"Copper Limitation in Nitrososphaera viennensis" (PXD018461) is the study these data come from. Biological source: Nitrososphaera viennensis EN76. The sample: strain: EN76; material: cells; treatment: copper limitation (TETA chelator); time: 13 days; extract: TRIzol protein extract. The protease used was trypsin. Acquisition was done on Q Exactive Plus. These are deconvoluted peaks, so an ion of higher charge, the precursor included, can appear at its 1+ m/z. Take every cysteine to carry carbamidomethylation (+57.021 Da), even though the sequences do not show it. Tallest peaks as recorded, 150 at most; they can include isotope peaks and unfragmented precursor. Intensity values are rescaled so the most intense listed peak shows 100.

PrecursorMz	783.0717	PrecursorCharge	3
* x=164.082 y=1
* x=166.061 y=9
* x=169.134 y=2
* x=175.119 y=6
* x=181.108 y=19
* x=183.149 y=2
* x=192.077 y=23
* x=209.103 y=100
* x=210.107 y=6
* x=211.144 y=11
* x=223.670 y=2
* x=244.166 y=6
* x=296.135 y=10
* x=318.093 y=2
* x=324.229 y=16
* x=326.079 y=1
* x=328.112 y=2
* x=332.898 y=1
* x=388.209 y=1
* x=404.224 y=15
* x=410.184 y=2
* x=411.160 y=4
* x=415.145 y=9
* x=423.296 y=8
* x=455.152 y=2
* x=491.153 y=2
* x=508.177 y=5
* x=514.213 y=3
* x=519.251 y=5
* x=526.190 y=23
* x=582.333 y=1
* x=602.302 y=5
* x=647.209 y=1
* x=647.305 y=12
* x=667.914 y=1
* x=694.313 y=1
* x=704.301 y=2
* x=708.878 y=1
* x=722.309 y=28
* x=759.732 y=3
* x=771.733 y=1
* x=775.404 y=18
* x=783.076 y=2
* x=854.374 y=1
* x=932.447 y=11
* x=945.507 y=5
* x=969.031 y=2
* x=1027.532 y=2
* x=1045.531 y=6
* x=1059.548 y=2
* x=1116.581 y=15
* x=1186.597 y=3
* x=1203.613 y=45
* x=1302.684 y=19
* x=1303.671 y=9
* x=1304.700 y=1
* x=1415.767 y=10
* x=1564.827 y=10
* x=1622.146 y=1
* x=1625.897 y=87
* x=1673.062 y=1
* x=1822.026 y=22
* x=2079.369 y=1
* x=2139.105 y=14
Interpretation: AHSDDPVPLLVSGNGIKQDASAR
Estimated probability: 99%
PTMs: none
Chemical formula: C99H163N31O35
Monoisotopic mass: 2346.1928 Da
Matched intensity: 87%
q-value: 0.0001
Source protein: 2,3-bisphosphoglycerate-independent phosphoglycerate mutase (apgM, A0A060HI05)
Location: 382-404
Protein's organism: Nitrososphaera viennensis
Neutral mass: 2346.193 Da
Matched peaks: y1+ at 175.12; y4+ at 404.22; y5+ at 519.25; y6+ at 647.31; y7+ at 775.40; y7++ at 388.21; y9+ at 945.51; y10+ at 1059.55; y11+ at 1116.58; y12+ at 1203.61; y12++ at 602.30; y13+ at 1302.68; y14+ at 1415.77; y16+ at 1625.90; y18+ at 1822.03; y19++ at 969.03; y21+ at 2139.11; b2+ at 209.10; b3+ at 296.14; b4+ at 411.16; b5+ at 526.19; b7+ at 722.31; b8++ at 410.18; b9+ at 932.45; b10+ at 1045.53; y12-NH3+ at 1186.60; b5-H2O+ at 508.18; b7-H2O+ at 704.30; b10-H2O+ at 1027.53; a2+ at 181.11; a7+ at 694.31; p+++ at 783.08; internal PL-CO at 183.15; internal PL at 211.14; internal SDD at 318.09; internal PLL at 324.23; internal DDP at 328.11; internal SDDP at 415.15; internal VPLL at 423.30; internal HSDD at 455.15; b2+ iso1 at 210.11